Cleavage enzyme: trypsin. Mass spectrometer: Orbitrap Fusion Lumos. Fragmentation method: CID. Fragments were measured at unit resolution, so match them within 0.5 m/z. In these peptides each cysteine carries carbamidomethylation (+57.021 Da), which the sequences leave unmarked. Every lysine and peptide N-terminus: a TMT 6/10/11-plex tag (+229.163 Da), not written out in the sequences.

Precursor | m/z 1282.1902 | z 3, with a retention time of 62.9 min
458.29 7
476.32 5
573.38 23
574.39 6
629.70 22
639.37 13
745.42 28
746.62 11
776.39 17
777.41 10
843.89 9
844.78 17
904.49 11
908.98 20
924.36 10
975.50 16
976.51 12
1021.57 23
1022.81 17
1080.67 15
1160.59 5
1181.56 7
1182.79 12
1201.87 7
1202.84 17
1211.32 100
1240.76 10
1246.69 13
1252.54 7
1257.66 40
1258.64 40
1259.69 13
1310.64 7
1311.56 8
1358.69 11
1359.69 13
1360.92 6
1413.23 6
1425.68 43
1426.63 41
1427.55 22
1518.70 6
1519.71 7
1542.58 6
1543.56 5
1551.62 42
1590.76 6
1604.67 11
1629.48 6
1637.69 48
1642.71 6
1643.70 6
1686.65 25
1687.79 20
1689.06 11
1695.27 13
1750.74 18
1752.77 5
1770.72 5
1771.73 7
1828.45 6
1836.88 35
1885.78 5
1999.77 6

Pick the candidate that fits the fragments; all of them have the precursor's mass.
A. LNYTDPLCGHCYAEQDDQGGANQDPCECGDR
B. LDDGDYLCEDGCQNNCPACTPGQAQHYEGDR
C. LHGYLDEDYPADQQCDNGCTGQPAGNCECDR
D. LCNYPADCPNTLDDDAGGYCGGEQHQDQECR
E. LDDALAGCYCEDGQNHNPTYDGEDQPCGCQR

LDDGDYLCEDGCQNNCPACTPGQAQHYEGDR, option B. Matches among the b and y ions: 1 for A, 22 for B, 3 for C, 1 for D and 5 for E.

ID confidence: 99%
Fragment matches: 476.32 = y4, 639.37 = y5, 776.39 = y6, 904.49 = y7, 975.50 = y8, 1160.59 = y10, 1257.66 = y11, 1358.69 = y12, 1518.70 = y13, 1686.65 = y15, 843.89 = y15++, 924.36 = y16++, 573.38 = b3, 745.42 = b5, 1021.57 = b7, 1181.56 = b8, 1310.64 = b9, 1425.68 = b10, 1642.71 = b12, 1770.72 = b13, 1752.77 = b13-H2O, 574.39 = b3 isotope, 777.41 = y6 isotope, 976.51 = y8 isotope, 1258.64 = y11 isotope, 1426.63 = b10 isotope, 1643.70 = b12 isotope, 1687.79 = y15 isotope, 1771.73 = b13 isotope